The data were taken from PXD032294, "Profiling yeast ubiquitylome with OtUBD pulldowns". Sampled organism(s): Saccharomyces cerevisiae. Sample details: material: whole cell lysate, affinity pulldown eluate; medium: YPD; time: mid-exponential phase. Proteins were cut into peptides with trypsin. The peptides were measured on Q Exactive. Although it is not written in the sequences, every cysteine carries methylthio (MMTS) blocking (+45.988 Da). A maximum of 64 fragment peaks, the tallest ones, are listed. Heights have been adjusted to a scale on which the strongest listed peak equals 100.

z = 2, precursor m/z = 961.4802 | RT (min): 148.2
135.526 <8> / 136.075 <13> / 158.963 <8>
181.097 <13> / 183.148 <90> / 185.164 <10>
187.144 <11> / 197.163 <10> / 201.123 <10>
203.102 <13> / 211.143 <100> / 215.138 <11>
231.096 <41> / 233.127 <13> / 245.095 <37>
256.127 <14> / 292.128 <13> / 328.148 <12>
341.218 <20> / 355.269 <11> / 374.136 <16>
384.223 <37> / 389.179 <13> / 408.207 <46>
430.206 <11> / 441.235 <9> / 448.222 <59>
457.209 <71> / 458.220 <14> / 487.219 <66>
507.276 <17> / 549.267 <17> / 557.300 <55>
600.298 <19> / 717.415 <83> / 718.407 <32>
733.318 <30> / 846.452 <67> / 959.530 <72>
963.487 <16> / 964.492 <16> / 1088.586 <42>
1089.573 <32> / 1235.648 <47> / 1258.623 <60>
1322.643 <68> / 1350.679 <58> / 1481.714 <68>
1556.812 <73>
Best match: TEPIMDFEIEPIVSSSK (prob. 0.99)
Modified residues: none
Chemical formula: C85H136N18O30S
Calculated mass: 1920.9390 Da
Explained intensity: 40%
Cleavages seen: 11 of 16
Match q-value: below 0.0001
Protein: Nucleus-vacuole junction protein 2 (NVJ2, Q06833)
Location: 446-462
Observed mass: 1920.946 Da
Labelled peaks:
135.526 <8> (unknown) / 136.075 <13> (unknown) / 158.963 <8> (unknown)
181.097 <13> (unknown) / 183.148 <90> (unknown) / 185.164 <10> (unknown)
187.144 <11> (unknown) / 197.163 <10> (unknown) / 201.123 <10> (unknown)
203.102 <13> (a2) / 211.143 <100> (unknown) / 215.138 <11> (unknown)
231.096 <41> (b2) / 233.127 <13> (unknown) / 245.095 <37> (unknown)
256.127 <14> (unknown) / 292.128 <13> (unknown) / 328.148 <12> (b3)
341.218 <20> (unknown) / 355.269 <11> (unknown) / 374.136 <16> (unknown)
384.223 <37> (unknown) / 389.179 <13> (unknown) / 408.207 <46> (y4)
430.206 <11> (unknown) / 441.235 <9> (b4) / 448.222 <59> (unknown)
457.209 <71> (int. PIMD) / 458.220 <14> (unknown) / 487.219 <66> (unknown)
507.276 <17> (y5) / 549.267 <17> (unknown) / 557.300 <55> (unknown)
600.298 <19> (unknown) / 717.415 <83> (y7) / 718.407 <32> (unknown)
733.318 <30> (int. PIMDFE) / 846.452 <67> (y8) / 959.530 <72> (y9)
963.487 <16> (unknown) / 964.492 <16> (unknown) / 1088.586 <42> (y10)
1089.573 <32> (unknown) / 1235.648 <47> (y11) / 1258.623 <60> (unknown)
1322.643 <68> (unknown) / 1350.679 <58> (y12) / 1481.714 <68> (y13)
1556.812 <73> (unknown)